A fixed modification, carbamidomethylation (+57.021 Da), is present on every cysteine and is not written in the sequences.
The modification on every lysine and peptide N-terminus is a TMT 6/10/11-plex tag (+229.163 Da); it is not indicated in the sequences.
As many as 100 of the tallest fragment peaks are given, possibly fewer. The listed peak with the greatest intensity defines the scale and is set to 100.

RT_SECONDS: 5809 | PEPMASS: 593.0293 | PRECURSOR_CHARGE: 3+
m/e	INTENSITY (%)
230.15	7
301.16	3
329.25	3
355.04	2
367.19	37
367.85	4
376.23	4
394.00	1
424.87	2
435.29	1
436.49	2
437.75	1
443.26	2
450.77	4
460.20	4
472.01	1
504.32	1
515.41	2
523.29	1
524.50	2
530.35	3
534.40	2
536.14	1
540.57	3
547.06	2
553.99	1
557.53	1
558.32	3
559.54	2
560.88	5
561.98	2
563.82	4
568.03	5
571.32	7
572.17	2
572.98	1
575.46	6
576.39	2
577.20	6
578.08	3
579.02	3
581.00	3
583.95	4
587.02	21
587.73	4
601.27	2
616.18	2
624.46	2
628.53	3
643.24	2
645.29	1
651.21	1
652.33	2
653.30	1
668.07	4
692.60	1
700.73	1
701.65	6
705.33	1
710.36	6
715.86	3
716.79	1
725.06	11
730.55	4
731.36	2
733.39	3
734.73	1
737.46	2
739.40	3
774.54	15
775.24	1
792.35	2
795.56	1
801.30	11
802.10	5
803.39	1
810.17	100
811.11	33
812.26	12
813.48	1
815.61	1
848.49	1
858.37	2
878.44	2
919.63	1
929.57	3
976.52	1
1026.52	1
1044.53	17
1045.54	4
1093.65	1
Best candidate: VNSLSQADKK 0.99
Elemental formula: C69[13C]12H140N17[15N]3O23 | Theoretical neutral mass: 1776.0714 Da | Mass error: -3.0 ppm | Explained intensity: 28% | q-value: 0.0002 | Organism: Rattus norvegicus | Observed mass: 1776.066 Da
Ions assigned: 367.19 = y2(2+) | 587.02 = p-18(3+) | 1044.53 = b8 | 725.06 = y9(2+) | 568.03 = y6(2+) | 1045.54 = b8 M+1 | 668.07 = y8(2+) | 376.23 = y1 | 730.55 = b5 | 733.39 = y2 | 530.35 = b3 | 301.16 = a1 | 329.25 = b1 | 929.57 = b7 | 858.37 = b6 | 524.50 = y5(2+) | 731.36 = b5 M+1

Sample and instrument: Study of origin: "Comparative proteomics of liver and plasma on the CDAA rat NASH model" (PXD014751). The sample is from Rattus norvegicus. Recorded for this sample: strain: Han Wistar (RjHan:WI); time: 12 weeks on diet; diet: CDAA and CSAA animals mixed in one TMT plex. Peptides were produced with trypsin as the protease. Mass spectrometer Orbitrap Fusion Lumos, fragmentation CID. Fragment masses are of low resolution, good to about 0.5 m/z.